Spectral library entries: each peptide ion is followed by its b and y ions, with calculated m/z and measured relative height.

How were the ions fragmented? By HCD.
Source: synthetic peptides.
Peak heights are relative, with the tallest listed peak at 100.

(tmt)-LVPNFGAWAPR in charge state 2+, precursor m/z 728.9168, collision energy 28
442.323=100 (b2); 1015.511=61 (y9); 343.254=52 (b1); 1114.579=18 (y10); 272.172=7 (y2)
928.545=7 (b7); 1185.662=7 (b9); 175.119=3 (y1); 343.209=3 (y3); 508.259=3 (y9++)
657.347=3 (y6); 653.418=2 (b4); 800.487=2 (b5); 529.288=1 (y4); 804.415=1 (y7)
918.458=1 (y8)

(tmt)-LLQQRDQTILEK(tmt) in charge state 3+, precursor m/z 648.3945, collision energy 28
492.295=100 (b6++); 376.276=55 (y1); 505.318=44 (y2); 618.402=43 (y3); 343.254=39 (b1)
434.782=28 (b5++); 606.849=23 (b8++); 556.325=19 (b7++); 800.965=19 (y11++); 663.391=18 (b9++)
784.454=16 (b11++); 456.338=15 (b2); 719.933=12 (b10++); 731.486=9 (y4); 744.423=8 (y10++)
960.593=8 (y6); 309.705=5 (y3++); 832.534=5 (y5); 680.393=4 (y9++); 712.456=4 (b4)
366.247=3 (y4++)

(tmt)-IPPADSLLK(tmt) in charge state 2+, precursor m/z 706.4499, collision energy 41
343.254=100 (b1); 1069.646=82 (y8); 376.276=77 (y1); 689.476=69 (y4); 489.360=68 (y2)
972.593=48 (y7); 535.326=45 (y8++); 804.503=32 (y5); 875.540=31 (y6); 602.444=20 (y3)
486.800=14 (y7++); 440.307=7 (b2); 723.424=5 (b5); 810.456=3 (b6); 923.540=2 (b7)
1036.624=1 (b8)

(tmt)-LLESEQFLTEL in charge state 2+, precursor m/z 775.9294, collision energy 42
929.514=100 (b6); 801.456=84 (b5); 585.381=78 (b3); 672.413=49 (b4); 456.338=43 (b2)
343.254=40 (b1); 1076.583=16 (b7); 132.102=11 (y1)

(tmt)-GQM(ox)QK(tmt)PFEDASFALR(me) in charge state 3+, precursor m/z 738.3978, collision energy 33
189.135=100 (y1); 524.305=85 (b5++); 678.393=77 (y6); 768.400=40 (b9++); 1166.584=40 (y10)
956.487=24 (b13++); 793.420=16 (y7); 415.250=15 (b2); 826.454=15 (y12++); 847.435=15 (b11++)
762.425=14 (y11++); 1013.029=13 (b14++); 287.192=12 (b1); 920.969=11 (b12++); 922.463=10 (y8)
646.365=9 (b7++); 607.356=8 (y5); 690.344=6 (b4); 1069.531=6 (y9); 520.324=5 (y4)
302.219=4 (y2); 373.256=4 (y3); 803.919=4 (b10++); 562.286=3 (b3); 572.831=3 (b6++)
583.796=3 (y10++); 899.972=3 (y13++)

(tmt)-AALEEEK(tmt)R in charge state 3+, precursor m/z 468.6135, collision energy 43
175.119=100 (y1); 372.244=53 (b2); 266.692=43 (y2++); 485.328=31 (b3); 614.371=30 (b4)
301.207=22 (b1); 615.361=18 (b7++); 331.213=14 (y3++); 743.414=13 (b5); 395.735=11 (y4++)
552.317=10 (y7++); 872.456=7 (b6); 460.256=5 (y5++); 516.798=4 (y6++); 919.505=4 (y5)

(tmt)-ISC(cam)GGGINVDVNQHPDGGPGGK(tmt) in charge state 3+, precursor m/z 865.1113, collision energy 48
761.381=100 (b6); 343.254=43 (b1); 701.414=40 (y6); 587.371=34 (y4); 988.508=31 (b8)
704.360=27 (b5); 874.465=25 (b7); 430.286=23 (b2); 376.276=19 (y1); 1202.604=19 (b10)
433.297=18 (y2); 913.494=17 (y8); 590.317=15 (b3); 490.319=14 (y3); 647.338=14 (b4)
644.393=13 (y5); 816.441=11 (y7); 1087.577=5 (b9); 294.189=4 (y4++); 1415.715=1 (b12)

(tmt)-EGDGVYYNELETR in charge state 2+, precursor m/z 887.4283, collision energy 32
531.261=100 (b3); 1243.595=80 (y10); 276.167=65 (y2); 850.414=40 (b6); 687.351=36 (b5)
359.213=27 (b1); 175.119=26 (y1); 1256.563=25 (b9); 518.293=24 (y4); 1415.644=24 (y12)
1013.478=18 (b7); 1087.505=18 (y8); 1498.690=18 (b11); 588.283=13 (b4); 924.442=12 (y7)
1127.521=12 (b8); 1369.647=10 (b10); 761.379=7 (y6); 1599.738=7 (b12); 416.234=6 (b2)
647.336=5 (y5); 1358.622=5 (y11); 405.209=4 (y3); 1186.574=4 (y9)

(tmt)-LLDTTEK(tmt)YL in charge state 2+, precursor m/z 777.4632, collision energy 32
571.365=100 (b3); 343.254=67 (b1); 983.561=66 (y6); 711.916=65 (b8++); 630.384=60 (b7++)
456.338=37 (b2); 1211.672=35 (y8); 652.423=29 (y3); 1098.588=29 (y7); 902.503=20 (b6)
773.461=12 (b5); 882.513=12 (y5); 781.466=11 (y4); 672.413=10 (b4)